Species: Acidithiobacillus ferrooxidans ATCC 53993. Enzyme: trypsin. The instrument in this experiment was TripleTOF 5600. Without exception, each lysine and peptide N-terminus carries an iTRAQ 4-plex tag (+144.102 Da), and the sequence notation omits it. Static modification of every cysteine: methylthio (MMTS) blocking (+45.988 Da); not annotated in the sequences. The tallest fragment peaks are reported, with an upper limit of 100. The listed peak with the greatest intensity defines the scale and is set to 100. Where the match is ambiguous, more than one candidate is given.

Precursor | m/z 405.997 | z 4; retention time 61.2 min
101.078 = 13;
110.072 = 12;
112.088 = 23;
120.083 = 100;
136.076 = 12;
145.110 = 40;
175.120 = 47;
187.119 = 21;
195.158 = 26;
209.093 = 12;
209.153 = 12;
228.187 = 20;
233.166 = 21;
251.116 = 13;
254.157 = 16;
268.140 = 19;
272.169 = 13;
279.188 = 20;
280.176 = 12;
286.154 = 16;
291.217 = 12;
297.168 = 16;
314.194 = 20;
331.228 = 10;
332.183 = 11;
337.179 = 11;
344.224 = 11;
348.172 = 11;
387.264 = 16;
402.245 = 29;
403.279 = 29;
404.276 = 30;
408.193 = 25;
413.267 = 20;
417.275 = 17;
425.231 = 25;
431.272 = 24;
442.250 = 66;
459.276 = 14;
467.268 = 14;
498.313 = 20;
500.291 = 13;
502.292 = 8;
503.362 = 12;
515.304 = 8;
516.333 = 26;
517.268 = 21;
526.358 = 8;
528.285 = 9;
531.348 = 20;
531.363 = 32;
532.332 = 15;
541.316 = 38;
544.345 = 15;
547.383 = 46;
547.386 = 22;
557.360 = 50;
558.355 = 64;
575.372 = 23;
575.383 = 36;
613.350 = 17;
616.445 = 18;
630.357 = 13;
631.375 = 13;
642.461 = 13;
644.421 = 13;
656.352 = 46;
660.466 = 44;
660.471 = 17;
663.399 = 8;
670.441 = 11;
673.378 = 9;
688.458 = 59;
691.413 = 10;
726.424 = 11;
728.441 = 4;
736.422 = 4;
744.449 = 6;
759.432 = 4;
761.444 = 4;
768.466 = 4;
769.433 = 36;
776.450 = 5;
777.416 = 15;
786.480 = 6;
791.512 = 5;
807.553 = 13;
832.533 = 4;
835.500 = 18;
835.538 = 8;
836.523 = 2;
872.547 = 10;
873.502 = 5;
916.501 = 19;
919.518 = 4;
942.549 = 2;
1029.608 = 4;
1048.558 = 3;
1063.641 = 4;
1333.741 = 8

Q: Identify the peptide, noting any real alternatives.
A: {"KGTLFIDVQRR": 0.99}

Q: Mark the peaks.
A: 112.088 (immonium R-NH3), 120.083 (immonium F), 145.110 (intact tag), 175.120 (y1), 209.153 (b1++), 279.188 (b3-H2O++), 314.194 (y2-NH3), 442.250 (y3-NH3), 459.276 (y3), 467.268 (y7++), 515.304 (y8-NH3++), 532.332 (b7++), 541.316 (y4-NH3), 547.383 (a3), 557.360 (b3-H2O), 558.355 (y4), 575.372 (b3), 656.352 (y5-NH3), 660.466 (a4), 670.441 (b4-H2O), 673.378 (y5), 688.458 (b4), 769.433 (y6-NH3), 835.538 (b5), 916.501 (y7-NH3), 1063.641 (b7)

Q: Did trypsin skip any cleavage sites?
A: missed=2; after K1 and R10.